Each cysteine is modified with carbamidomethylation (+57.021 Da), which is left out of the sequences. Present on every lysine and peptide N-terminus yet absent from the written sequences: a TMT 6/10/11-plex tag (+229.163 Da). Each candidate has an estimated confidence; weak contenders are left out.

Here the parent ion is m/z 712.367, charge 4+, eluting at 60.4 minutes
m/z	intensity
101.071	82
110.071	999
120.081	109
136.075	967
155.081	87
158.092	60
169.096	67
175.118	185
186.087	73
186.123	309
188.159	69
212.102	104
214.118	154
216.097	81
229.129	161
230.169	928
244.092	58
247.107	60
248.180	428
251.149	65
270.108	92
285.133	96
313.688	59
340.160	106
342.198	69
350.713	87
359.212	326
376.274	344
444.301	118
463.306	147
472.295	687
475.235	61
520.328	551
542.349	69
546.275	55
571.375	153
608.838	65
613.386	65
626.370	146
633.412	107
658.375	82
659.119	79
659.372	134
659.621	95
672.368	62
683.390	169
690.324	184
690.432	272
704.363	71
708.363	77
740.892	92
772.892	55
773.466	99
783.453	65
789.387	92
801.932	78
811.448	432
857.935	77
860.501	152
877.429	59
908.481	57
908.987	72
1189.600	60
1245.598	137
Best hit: EIPGGQYTNLHFQAHSM(+15.99)GLGSK
Assignment confidence: probable, 95%
Mods: oxidation on M17; Molecular formula: C120[13C]8H198N32[15N]2O37S; Monoisotopic mass: 2845.4587 Da; Bonds covered: 14 of 21; Precursor neutral mass: 2845.439 Da; Peptide ends: one end was not made by the enzyme
Matched peaks:
y(1)+ +K 376.274
y(2)+ +S 463.306
y(3)+ +G 520.328
y(4)+ +L 633.412
y(5)+ +G 690.432
y(11)++ 704.363
y(12)++ +H 772.892
b(1)+ +E 359.212
b(2)+ +I 472.295
b(4)+ +PG 626.370
b(5)+ +G 683.390
b(6)+ +Q 811.448
b(9)+ +YTN 1189.600
b(13)++ 857.935
y(6)-CH4SO+ 773.466
y(7)-CH4SO+ 860.501
y(11)-CH4SO++ 672.368
y(12)-CH4SO++ 740.892
a(2)+ 444.301
a(6)+ 783.453
internal PG 155.081
internal GQ-CO 158.092
internal GQ 186.087
internal PGG 212.102
internal TN 216.097
internal LH 251.149
internal HF 285.133
internal PGGQ 340.160
immonium Q 101.071
immonium H 110.071
immonium F 120.081
immonium Y 136.075
intact tag 230.169

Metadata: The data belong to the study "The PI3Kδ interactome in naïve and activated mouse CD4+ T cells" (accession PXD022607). The sample derives from Mus musculus. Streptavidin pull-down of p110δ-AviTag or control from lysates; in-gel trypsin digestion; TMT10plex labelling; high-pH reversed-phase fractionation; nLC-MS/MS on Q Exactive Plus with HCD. Recorded for this sample: material: CD4+ T cell blasts; extract: streptavidin affinity purification; mixed: p110δ-AviTag vs control pull-down, unstimulated vs TCR-stimulated. Digest: trypsin. Data were collected with HCD fragmentation on Q Exactive Plus.